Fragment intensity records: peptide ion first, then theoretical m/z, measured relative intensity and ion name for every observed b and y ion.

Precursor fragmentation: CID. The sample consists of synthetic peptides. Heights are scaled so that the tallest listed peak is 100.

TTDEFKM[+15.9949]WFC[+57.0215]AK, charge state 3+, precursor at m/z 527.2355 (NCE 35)
(203.103, 7.21%) [b2]
(218.150, 0.30%) [y2]
(263.128, 0.08%) [y4++]
(318.130, 0.84%) [b3]
(356.168, 0.48%) [y5++]
(361.671, 0.53%) [b6++]
(378.181, 1.50%) [y3]
(429.685, 3.15%) [y6++]
(435.189, 1.05%) [b7++]
(447.172, 1.96%) [b4]
(493.733, 2.40%) [y7++]
(525.249, 0.08%) [y4]
(567.267, 9.12%) [y8++]
(594.241, 1.04%) [b5]
(631.788, 5.72%) [y9++]
(681.778, 1.21%) [b10++]
(689.302, 100.00%) [y10++]
(711.328, 2.86%) [y5]
(717.297, 0.92%) [b11++]
(722.336, 1.80%) [b6]
(739.826, 9.52%) [y11++]
(858.364, 0.44%) [y6]
(869.371, 0.42%) [b7]
(1055.450, 0.33%) [b8]

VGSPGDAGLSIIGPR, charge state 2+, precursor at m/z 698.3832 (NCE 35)
(244.129, 0.69%) [b3]
(272.172, 1.20%) [y2]
(329.193, 9.00%) [y3]
(341.182, 1.10%) [b4]
(378.242, 0.18%) [y7++]
(398.203, 0.62%) [b5]
(406.753, 0.06%) [y8++]
(442.272, 6.52%) [y9++]
(442.277, 6.52%) [y4]
(513.230, 3.34%) [b6]
(528.296, 0.26%) [y11++]
(555.361, 4.39%) [y5]
(576.822, 100.00%) [y12++]
(584.267, 2.88%) [b7]
(620.338, 21.79%) [y13++]
(641.289, 5.11%) [b8]
(642.393, 16.31%) [y6]
(754.373, 4.23%) [b9]
(755.477, 5.29%) [y7]
(812.499, 20.06%) [y8]
(841.405, 1.49%) [b10]
(883.536, 12.54%) [y9]
(954.489, 2.23%) [b11]
(998.563, 5.04%) [y10]
(1055.584, 3.49%) [y11]
(1067.573, 5.78%) [b12]
(1124.595, 1.35%) [b13]
(1152.637, 3.99%) [y12]
(1221.647, 0.52%) [b14]
(1239.669, 0.26%) [y13]
(1296.691, 0.23%) [y14]

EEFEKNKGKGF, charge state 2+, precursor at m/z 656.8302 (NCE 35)
(223.108, 1.93%) [y2]
(259.092, 8.27%) [b2]
(325.685, 0.20%) [y6++]
(332.153, 0.97%) [b5++]
(351.203, 7.43%) [y3]
(389.174, 2.77%) [b6++]
(389.732, 7.26%) [y7++]
(406.161, 3.00%) [b3]
(408.224, 21.77%) [y4]
(453.222, 0.18%) [b7++]
(454.253, 5.13%) [y8++]
(481.733, 3.83%) [b8++]
(527.788, 100.00%) [y9++]
(535.203, 4.80%) [b4]
(545.780, 97.41%) [b9++]
(574.291, 27.03%) [b10++]
(592.309, 27.71%) [y10++]
(650.362, 16.41%) [y6]
(663.298, 1.18%) [b5]
(777.341, 4.24%) [b6]
(778.457, 35.38%) [y7]
(905.436, 11.04%) [b7]
(907.500, 14.58%) [y8]
(962.458, 4.35%) [b8]
(1054.568, 10.77%) [y9]
(1090.553, 0.82%) [b9]
(1147.574, 0.43%) [b10]
(1183.611, 0.30%) [y10]

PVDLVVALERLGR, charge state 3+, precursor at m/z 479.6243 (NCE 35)
(173.116, 0.02%) [y3++]
(175.119, 1.02%) [y1]
(197.128, 24.33%) [b2]
(232.140, 0.79%) [y2]
(251.166, 4.91%) [y4++]
(312.155, 27.56%) [b3]
(315.688, 1.29%) [y5++]
(345.224, 2.53%) [y3]
(372.230, 4.14%) [y6++]
(407.748, 12.32%) [y7++]
(425.239, 13.83%) [b4]
(457.283, 46.02%) [y8++]
(501.326, 5.48%) [y4]
(506.817, 94.58%) [y9++]
(524.308, 6.76%) [b5]
(546.824, 0.88%) [b10++]
(563.359, 1.62%) [y10++]
(603.366, 0.46%) [b11++]
(623.376, 3.63%) [b6]
(630.368, 0.77%) [y5]
(631.877, 0.24%) [b12++]
(670.406, 100.00%) [y12++]
(694.413, 1.57%) [b7]
(743.452, 0.44%) [y6]
(807.497, 0.38%) [b8]
(814.489, 0.77%) [y7]
(913.558, 0.45%) [y8]
(936.540, 0.46%) [b9]
(1092.641, 0.10%) [b10]